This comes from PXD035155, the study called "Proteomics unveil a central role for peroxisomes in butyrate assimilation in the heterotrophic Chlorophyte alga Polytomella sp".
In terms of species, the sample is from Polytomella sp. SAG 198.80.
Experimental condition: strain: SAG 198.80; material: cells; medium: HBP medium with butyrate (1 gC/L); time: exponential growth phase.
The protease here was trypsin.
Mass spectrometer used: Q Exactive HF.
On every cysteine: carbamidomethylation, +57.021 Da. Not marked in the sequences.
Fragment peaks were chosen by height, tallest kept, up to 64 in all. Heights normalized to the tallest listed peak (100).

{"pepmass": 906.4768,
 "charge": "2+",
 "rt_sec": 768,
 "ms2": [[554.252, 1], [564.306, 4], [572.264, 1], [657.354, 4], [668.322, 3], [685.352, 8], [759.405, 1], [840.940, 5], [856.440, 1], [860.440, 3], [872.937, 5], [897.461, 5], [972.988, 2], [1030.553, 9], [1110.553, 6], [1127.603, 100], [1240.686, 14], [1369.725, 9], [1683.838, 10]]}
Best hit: KGEQELPGLTTEEKPR - 90%
Mods: none; Monoisotopic mass: 1810.9425 Da; Mass error: -1.9 ppm; Matched intensity: 90%; Backbone bonds with an ion: 7 of 15; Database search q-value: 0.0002; Measured neutral mass: 1810.939 Da; Order not shown by the fragments: G2-Q4, G8-L9, T11-R16
Fragment assignments: 554.25 [b5-H2O], 564.31 [y10++], 572.26 [b5], 657.35 [a6], 668.32 [b6-NH3], 685.35 [b6], 759.41 [y6], 860.44 [y7], 897.46 [prec-H2O++], 1030.55 [y9], 1127.60 [y10], 1240.69 [y11], 1369.73 [y12], 1683.84 [y15]